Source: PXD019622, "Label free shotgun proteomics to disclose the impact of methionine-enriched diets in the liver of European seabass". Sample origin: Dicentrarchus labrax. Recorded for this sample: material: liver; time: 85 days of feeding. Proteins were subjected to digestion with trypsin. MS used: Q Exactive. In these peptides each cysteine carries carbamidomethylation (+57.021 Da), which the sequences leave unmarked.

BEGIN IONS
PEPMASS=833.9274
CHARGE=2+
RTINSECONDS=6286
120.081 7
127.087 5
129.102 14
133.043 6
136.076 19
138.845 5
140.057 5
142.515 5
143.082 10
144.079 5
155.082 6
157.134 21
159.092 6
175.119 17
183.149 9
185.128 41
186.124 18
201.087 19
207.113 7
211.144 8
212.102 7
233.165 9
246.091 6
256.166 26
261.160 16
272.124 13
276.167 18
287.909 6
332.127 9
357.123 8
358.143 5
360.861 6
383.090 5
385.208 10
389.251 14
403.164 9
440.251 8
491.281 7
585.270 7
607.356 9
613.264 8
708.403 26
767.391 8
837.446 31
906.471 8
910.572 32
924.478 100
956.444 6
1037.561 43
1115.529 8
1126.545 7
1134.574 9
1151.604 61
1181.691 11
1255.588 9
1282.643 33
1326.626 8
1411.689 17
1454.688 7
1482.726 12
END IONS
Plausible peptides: {"IAAEMNLSETAFITR": "near certain"}
PTMs: none
Intensity explained: 69%
Cleavages seen: 12 of 14
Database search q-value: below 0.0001
Protein: Phenazine biosynthesis like protein domain containing (LOC127351116, A0A8P4KPN2)
Location: 42-56
Annotated peaks: {"175.12": "y1", "276.17": "y2", "389.25": "y3", "607.36": "y5", "708.40": "y6", "837.45": "y7", "924.48": "y8", "1037.56": "y9", "1151.60": "y10", "1282.64": "y11", "1411.69": "y12", "1482.73": "y13", "185.13": "b2", "256.17": "b3", "385.21": "b4", "906.47": "y8-H2O", "1134.57": "y10-NH3", "613.26": "b6-NH3", "157.13": "a2", "143.08": "internal AA", "201.09": "internal AE", "233.17": "internal FI-CO", "246.09": "internal MN", "261.16": "internal FI", "272.12": "internal AAE", "332.13": "internal AEM", "403.16": "internal AAEM", "120.08": "F immonium"}